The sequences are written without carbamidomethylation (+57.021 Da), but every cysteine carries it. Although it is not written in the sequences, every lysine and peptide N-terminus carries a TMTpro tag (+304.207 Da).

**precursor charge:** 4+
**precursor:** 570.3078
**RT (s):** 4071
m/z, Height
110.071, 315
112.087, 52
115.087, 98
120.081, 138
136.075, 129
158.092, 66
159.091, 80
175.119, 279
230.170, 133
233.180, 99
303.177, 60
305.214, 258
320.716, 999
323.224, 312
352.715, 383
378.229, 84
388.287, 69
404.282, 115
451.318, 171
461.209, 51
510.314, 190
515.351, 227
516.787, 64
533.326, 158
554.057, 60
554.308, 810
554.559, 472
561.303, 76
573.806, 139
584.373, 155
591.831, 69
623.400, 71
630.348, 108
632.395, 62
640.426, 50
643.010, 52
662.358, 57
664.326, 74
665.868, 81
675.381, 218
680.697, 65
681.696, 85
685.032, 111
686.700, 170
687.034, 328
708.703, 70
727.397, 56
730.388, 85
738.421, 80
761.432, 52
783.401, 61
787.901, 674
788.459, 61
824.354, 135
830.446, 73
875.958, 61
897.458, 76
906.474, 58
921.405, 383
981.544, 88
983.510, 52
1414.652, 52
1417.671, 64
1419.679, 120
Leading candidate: VEVERDNLAEDIM(ox)RLR, 99%
Mods: oxidation on M13; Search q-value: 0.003; Protein match: Vimentin (VIM, P08670); Position in protein: 171-186; Protein's organism: Homo sapiens; Neutral mass: 2277.202 Da; Order not fixed by the main ion series: R5-D6, I12-L15
Fragment ions:
320.72	y5-CH4SO++
554.31	prec-CH4SO++++
787.90	b11++
554.56	prec-CH4SO++++ isotope
352.72	y5++
175.12	y1
305.21	cleaved tag
533.33	b2
573.81	b7++
404.28	b1
630.35	b8++
730.39	b10++
665.87	b9++
158.09	y1-NH3
516.79	b6++
632.40	b3
112.09	imm R-NH3
761.43	b4
640.43	y5-CH4SO

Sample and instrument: Sample organism: Homo sapiens. The proteins had been digested by trypsin. Data were collected with HCD fragmentation on Orbitrap Exploris 480.